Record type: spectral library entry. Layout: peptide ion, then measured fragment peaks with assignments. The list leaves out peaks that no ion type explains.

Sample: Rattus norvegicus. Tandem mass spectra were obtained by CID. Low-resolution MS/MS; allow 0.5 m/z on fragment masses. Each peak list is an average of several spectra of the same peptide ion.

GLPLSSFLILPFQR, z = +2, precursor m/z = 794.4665
268.2 13 b3
468.3 13 b5
530.3 20 y4-NH3
547.3 100 y4
660.4 58 y5
702.4 16 b7
709.4 31 y12^2
773.5 39 y6
815.5 21 b8
886.6 36 y7
928.6 35 b9
1033.6 27 y8
1041.6 39 b10
1120.7 27 y9
1207.7 46 y10
1320.8 13 y11
1417.8 10 y12
Probability: 0.99